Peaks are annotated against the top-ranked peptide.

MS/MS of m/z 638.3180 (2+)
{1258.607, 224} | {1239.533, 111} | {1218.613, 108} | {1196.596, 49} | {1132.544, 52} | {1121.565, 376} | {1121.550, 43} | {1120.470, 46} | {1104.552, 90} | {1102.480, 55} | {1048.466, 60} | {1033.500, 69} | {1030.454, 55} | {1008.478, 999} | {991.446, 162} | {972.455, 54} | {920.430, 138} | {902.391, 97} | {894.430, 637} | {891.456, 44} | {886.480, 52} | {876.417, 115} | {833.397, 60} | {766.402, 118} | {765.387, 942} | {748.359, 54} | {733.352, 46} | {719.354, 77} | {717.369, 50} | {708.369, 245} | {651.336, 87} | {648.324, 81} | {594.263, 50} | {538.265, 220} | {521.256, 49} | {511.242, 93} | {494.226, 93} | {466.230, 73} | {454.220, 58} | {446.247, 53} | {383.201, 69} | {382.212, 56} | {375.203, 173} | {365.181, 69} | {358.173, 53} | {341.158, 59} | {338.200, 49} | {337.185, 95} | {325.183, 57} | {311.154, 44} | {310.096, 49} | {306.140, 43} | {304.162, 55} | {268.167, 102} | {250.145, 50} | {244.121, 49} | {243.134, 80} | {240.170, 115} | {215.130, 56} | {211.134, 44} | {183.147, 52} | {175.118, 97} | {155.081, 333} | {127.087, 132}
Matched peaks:
y1 +R	175.118
y2 +E	304.162
y3 +A	375.203
y4 +Y	538.265
y5 +L	651.336
y6 +G	708.369
y7 +G	765.387
y7^2	383.201
y8 +E	894.430
y9 +N	1008.478
y10 +L	1121.565
y11 +P	1218.613
b2 +GP	155.081
b3 +L	268.167
b4 +N	382.212
b5 +E	511.242
y3-17	358.173
y7-17	748.359
y8-18	876.417
y9-17	991.446
y10-17	1104.552
b4-17	365.181
b5-17	494.226
a2	127.087
a3	240.170
Assignment: GPLNEGGLYAER
P(correct): 99%
Mods: none; Chemical formula: C55H86N16O19; Theoretical neutral mass: 1274.6255 Da; Precursor mass error: -3.2 ppm; Matched intensity: 68%

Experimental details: Proteins were cut into peptides with trypsin. For these measurements the instrument was TripleTOF 5600.